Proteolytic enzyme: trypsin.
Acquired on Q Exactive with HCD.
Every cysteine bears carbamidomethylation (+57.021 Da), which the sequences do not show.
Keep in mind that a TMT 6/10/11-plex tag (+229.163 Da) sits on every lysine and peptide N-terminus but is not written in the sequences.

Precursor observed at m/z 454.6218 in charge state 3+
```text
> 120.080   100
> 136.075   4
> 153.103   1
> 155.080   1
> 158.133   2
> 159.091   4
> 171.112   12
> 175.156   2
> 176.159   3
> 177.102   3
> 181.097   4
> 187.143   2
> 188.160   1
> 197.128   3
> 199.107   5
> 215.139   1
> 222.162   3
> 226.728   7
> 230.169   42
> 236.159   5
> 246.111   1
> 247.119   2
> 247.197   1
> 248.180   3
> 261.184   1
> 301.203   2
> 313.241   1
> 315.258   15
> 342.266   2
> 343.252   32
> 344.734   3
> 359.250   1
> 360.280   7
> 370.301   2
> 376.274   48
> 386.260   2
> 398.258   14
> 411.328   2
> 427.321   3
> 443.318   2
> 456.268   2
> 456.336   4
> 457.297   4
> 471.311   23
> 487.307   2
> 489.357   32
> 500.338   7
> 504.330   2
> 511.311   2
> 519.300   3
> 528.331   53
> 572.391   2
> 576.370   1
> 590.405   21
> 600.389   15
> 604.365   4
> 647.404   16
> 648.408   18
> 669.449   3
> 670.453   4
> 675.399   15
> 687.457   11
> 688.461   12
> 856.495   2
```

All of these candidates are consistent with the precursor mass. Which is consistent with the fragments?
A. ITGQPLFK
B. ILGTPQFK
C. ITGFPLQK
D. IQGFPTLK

D = IQGFPTLK.

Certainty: almost certain
Peak identities: {"120.08": "imm(F)", "171.11": "internal-PT-CO", "181.10": "internal-PT-H2O", "187.14": "internal-TL-CO", "197.13": "internal-TL-H2O", "199.11": "internal-PT", "215.14": "internal-TL", "230.17": "intact tag", "315.26": "a1", "343.25": "b1", "359.25": "y1-NH3", "376.27": "y1", "443.32": "a2", "471.31": "b2", "489.36": "y2", "500.34": "a3", "528.33": "b3", "572.39": "y3-H2O", "590.41": "y3", "647.40": "a4", "669.45": "y4-H2O", "675.40": "b4", "687.46": "y4"}